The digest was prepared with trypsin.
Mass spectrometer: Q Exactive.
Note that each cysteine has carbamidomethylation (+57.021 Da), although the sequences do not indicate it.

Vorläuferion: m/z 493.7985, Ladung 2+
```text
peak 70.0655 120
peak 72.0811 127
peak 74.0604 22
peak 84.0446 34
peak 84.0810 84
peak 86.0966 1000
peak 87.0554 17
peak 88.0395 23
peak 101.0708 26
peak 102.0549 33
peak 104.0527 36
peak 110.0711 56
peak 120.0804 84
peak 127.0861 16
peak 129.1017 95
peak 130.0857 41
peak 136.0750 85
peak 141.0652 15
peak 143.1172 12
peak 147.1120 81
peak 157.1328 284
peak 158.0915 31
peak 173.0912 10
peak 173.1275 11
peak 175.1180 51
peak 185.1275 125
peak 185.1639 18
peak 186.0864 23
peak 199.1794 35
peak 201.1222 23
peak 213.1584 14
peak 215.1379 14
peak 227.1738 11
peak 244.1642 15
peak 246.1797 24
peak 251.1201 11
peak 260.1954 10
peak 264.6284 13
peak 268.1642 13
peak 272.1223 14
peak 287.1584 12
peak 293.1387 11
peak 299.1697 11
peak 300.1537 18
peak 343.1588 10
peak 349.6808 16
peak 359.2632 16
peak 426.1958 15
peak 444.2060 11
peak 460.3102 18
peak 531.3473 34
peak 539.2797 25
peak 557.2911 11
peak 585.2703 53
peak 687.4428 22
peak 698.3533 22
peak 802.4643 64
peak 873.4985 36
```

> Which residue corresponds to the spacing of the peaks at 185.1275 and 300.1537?
The match is aspartate (D): gap 115.0262, residue mass 115.0269.

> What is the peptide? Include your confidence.
1. LADGVATLVK (confidence 99%)

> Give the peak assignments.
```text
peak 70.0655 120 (?)
peak 72.0811 127 (imm. V)
peak 74.0604 22 (imm. T)
peak 84.0446 34 (?)
peak 84.0810 84 (imm. K-17)
peak 86.0966 1000 (imm. L/I)
peak 87.0554 17 (?)
peak 88.0395 23 (imm. D)
peak 101.0708 26 (?)
peak 102.0549 33 (?)
peak 104.0527 36 (?)
peak 110.0711 56 (?)
peak 120.0804 84 (?)
peak 127.0861 16 (?)
peak 129.1017 95 (y1-18)
peak 130.0857 41 (y1-17)
peak 136.0750 85 (?)
peak 141.0652 15 (?)
peak 143.1172 12 (?)
peak 147.1120 81 (y1)
peak 157.1328 284 (a2)
peak 158.0915 31 (?)
peak 173.0912 10 (internal AT)
peak 173.1275 11 (?)
peak 175.1180 51 (?)
peak 185.1275 125 (b2)
peak 185.1639 18 (internal LV-28)
peak 186.0864 23 (?)
peak 199.1794 35 (?)
peak 201.1222 23 (?)
peak 213.1584 14 (internal LV)
peak 215.1379 14 (internal TL)
peak 227.1738 11 (?)
peak 244.1642 15 (?)
peak 246.1797 24 (y2)
peak 251.1201 11 (?)
peak 260.1954 10 (?)
peak 264.6284 13 (?)
peak 268.1642 13 (?)
peak 272.1223 14 (internal DGV)
peak 287.1584 12 (?)
peak 293.1387 11 (?)
peak 299.1697 11 (?)
peak 300.1537 18 (b3)
peak 343.1588 10 (internal ADGV)
peak 349.6808 16 (?)
peak 359.2632 16 (y3)
peak 426.1958 15 (?)
peak 444.2060 11 (?)
peak 460.3102 18 (y4)
peak 531.3473 34 (y5)
peak 539.2797 25 (?)
peak 557.2911 11 (?)
peak 585.2703 53 (?)
peak 687.4428 22 (y7)
peak 698.3533 22 (?)
peak 802.4643 64 (y8)
peak 873.4985 36 (y9)
```